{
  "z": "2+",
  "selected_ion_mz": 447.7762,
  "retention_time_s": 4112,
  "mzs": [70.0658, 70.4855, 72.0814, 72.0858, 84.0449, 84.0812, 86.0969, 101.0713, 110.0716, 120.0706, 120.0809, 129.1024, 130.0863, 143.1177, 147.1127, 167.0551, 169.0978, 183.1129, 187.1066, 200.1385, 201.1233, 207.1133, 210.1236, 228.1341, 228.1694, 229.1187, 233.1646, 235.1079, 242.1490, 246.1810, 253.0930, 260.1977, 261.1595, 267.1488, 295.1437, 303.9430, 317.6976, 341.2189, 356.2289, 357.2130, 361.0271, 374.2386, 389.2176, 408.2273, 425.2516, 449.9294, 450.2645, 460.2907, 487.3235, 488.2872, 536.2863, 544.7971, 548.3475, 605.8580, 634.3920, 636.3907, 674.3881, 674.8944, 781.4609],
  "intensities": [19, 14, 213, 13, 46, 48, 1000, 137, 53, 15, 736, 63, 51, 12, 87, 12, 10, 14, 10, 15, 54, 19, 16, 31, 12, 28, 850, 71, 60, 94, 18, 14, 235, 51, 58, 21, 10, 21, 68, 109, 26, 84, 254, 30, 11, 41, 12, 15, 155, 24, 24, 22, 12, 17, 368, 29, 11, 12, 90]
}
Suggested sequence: LFFLQVK 0.99
Modifications: none
Chemical formula: C46H71N9O9
Matched intensity: 89%
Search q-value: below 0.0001
Residues the ladder does not order: none
Fragment annotation:
* 72.08 = immonium V
* 84.04 = immonium Q-NH3
* 84.08 = immonium K-NH3
* 86.10 = immonium L/I
* 101.07 = immonium Q
* 120.08 = immonium F
* 129.10 = y1-H2O
* 130.09 = y1-NH3
* 147.11 = y1
* 200.14 = internal QV-CO
* 228.13 = internal QV
* 228.17 = y2-H2O
* 233.16 = a2
* 242.15 = internal LQ
* 246.18 = y2
* 261.16 = b2
* 267.15 = internal FF-CO
* 295.14 = internal FF
* 317.70 = y5(2+)
* 341.22 = internal LQV
* 356.23 = y3-H2O
* 357.21 = y3-NH3
* 374.24 = y3
* 389.22 = internal FLQ
* 408.23 = b3
* 487.32 = y4
* 488.29 = internal FLQV
* 536.29 = internal FFLQ
* 634.39 = y5
* 781.46 = y6

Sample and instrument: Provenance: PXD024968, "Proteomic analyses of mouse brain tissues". The biological material was derived from Mus musculus. The protease here was trypsin. Tandem mass spectra were obtained on Q Exactive HF by means of HCD fragmentation.